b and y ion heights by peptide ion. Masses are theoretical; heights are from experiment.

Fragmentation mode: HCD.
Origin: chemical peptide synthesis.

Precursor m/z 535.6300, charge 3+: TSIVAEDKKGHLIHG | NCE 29
[652.359,100] y12²⁺
[602.825,79] y11²⁺
[708.902,58] y13²⁺
[213.098,29] y2
[189.087,24] b2
[752.418,23] y14²⁺
[302.171,13] b3
[445.272,12] y8²⁺
[567.307,10] y10²⁺
[633.347,7] y6
[502.785,7] y9²⁺
[515.282,7] b10²⁺
[326.182,5] y3
[761.442,5] y7
[401.239,3] b4
[439.266,3] y4
[696.896,3] b13²⁺
[889.537,2] y8
[1004.564,2] y9
[381.224,2] y7²⁺
[576.325,2] y5
[317.177,1] y6²⁺
[1133.606,1] y10
[716.346,1] b7
[472.277,1] b5
[288.666,1] y5²⁺
[583.812,1] b11²⁺

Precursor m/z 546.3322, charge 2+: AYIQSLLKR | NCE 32
[744.473,100] y6
[235.108,91] b2
[616.414,81] y5
[429.282,78] y7²⁺
[857.557,60] y7
[175.119,38] y1
[510.814,26] y8²⁺
[348.192,18] b3
[372.740,16] y6²⁺
[416.298,14] y3
[529.382,13] y4
[303.214,9] y2
[676.366,4] b6
[563.282,4] b5
[476.250,2] b4

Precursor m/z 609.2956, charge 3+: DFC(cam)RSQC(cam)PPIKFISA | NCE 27
[436.766,100] y8²⁺
[872.524,85] y8
[177.087,76] y2
[768.858,68] b12²⁺
[954.356,66] b7
[825.400,63] b13²⁺
[794.325,46] b6
[477.681,45] b7²⁺
[775.471,36] y7
[782.392,34] y13²⁺
[397.666,18] b6²⁺
[868.916,16] b14²⁺
[263.103,16] b2
[565.334,12] y5
[526.208,11] b8²⁺
[702.377,10] y12²⁺
[1261.545,9] b10
[574.734,8] b9²⁺
[516.781,8] y9²⁺
[631.276,7] b10²⁺
[1032.555,7] y9
[666.266,6] b5
[388.239,5] y7²⁺
[678.419,5] y6
[579.234,4] b4
[423.133,2] b3

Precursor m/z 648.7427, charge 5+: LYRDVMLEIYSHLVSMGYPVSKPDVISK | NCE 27
[778.392,100] b6
[535.316,82] y10²⁺
[783.743,64] y21³⁺
[703.035,58] y19³⁺
[740.729,55] y20³⁺
[821.438,51] y22³⁺
[647.351,38] b5
[754.395,35] y14²⁺
[645.359,34] y12²⁺
[891.476,24] b7
[1069.625,19] y10
[817.424,19] b13²⁺
[1020.518,18] b8
[658.377,18] y6
[357.213,18] y10³⁺
[1004.505,17] b17²⁺
[803.929,16] y15²⁺
[147.113,15] y1
[860.471,14] y16²⁺
[910.474,13] b15²⁺
[548.283,11] b4
[234.145,11] y2
[619.669,10] y17³⁺
[929.001,9] y17²⁺
[446.241,9] b7²⁺
[389.699,9] b6²⁺
[510.763,7] b8²⁺
[710.879,7] y13²⁺
[567.305,7] b9²⁺
[446.297,6] y4
[433.256,5] b3
[277.155,4] b2
[324.179,4] b5²⁺

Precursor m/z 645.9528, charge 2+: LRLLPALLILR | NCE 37
[795.545,100] y7
[175.119,60] y1
[1021.713,53] y9
[890.619,45] b8
[777.535,45] b7
[908.629,27] y8
[270.192,22] b2
[1003.703,22] b9
[664.450,15] b6
[1116.787,13] b10
[389.271,8] b7²⁺
[288.203,7] y2
[496.361,7] b4
[589.411,6] y10²⁺
[383.277,6] b3
[627.455,6] y5
[445.813,6] b8²⁺
[698.492,5] y6
[398.276,4] y7²⁺
[401.287,3] y3
[454.818,3] y8²⁺
[297.210,2] b5²⁺
[332.729,2] b6²⁺
[514.371,2] y4